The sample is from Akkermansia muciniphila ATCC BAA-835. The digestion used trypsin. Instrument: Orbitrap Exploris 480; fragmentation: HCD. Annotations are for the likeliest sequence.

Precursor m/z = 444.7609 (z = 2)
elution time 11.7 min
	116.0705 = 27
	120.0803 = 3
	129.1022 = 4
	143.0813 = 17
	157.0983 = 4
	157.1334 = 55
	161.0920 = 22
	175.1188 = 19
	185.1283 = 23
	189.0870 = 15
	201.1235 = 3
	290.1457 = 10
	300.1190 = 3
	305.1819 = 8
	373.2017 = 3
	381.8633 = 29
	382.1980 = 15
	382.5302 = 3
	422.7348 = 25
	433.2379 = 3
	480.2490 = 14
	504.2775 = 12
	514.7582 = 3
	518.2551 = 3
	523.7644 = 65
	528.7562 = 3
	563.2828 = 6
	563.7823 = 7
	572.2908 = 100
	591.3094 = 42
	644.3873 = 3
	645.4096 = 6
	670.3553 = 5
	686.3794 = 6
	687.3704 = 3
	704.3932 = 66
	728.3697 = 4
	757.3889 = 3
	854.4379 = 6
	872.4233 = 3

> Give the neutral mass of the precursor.
First m/z − 1.00728, then × 2: 887.507 Da.

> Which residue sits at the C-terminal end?
It is lysine (K).

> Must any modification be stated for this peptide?
Negative.

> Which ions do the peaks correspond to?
{"y3 +SAK": 305.18, "y4 +Q": 433.24, "y5 +A": 504.28, "y6 +S": 591.31, "y7 +L": 704.39, "b2 +AI": 185.13, "y1-H2O": 129.10, "y2-NH3": 201.12, "y7-H2O": 686.38, "y7-NH3": 687.37, "a2": 157.13}

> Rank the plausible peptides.
AILSAQSAK (secure)

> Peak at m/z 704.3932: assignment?
The ion y7 accounts for m/z 704.3932: the last 7 residues (LSAQSAK), charge 1+.

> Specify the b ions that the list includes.
b2.

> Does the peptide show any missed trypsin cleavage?
No.